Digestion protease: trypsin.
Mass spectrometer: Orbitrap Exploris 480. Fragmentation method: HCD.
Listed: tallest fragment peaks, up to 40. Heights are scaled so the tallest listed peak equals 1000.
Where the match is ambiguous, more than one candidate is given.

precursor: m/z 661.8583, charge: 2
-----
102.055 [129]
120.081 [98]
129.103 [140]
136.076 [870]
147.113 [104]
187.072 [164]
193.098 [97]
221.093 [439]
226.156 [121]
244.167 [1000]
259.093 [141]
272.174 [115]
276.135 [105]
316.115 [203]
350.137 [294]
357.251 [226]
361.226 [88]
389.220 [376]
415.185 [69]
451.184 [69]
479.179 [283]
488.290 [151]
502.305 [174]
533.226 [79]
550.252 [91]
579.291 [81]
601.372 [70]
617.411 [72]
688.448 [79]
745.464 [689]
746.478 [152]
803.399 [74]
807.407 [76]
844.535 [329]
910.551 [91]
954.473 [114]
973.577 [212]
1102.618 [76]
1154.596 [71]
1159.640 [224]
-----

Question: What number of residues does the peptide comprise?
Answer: Peptide length = 12 residues.

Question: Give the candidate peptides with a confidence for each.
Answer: YGEEVGAFIIPK (0.99)

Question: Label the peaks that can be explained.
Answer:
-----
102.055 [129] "immonium E"
120.081 [98] "immonium F"
129.103 [140] "y(1)-H2O"
136.076 [870] "immonium Y"
147.113 [104] "y(1)"
187.072 [164] "int. GE"
193.098 [97] "a(2)"
221.093 [439] "b(2)"
226.156 [121] "y(2)-H2O"
244.167 [1000] "y(2)"
259.093 [141] "int. EE"
272.174 [115] "?"
276.135 [105] "int. GAF"
316.115 [203] "int. GEE"
350.137 [294] "b(3)"
357.251 [226] "y(3)"
361.226 [88] "?"
389.220 [376] "int. GAFI"
415.185 [69] "int. GEEV"
451.184 [69] "a(4)"
479.179 [283] "b(4)"
488.290 [151] "?"
502.305 [174] "?"
533.226 [79] "?"
550.252 [91] "?"
579.291 [81] "?"
601.372 [70] "?"
617.411 [72] "y(5)"
688.448 [79] "y(6)"
745.464 [689] "y(7)"
746.478 [152] "?"
803.399 [74] "?"
807.407 [76] "?"
844.535 [329] "y(8)"
910.551 [91] "?"
954.473 [114] "?"
973.577 [212] "y(9)"
1102.618 [76] "y(10)"
1154.596 [71] "?"
1159.640 [224] "y(11)"
-----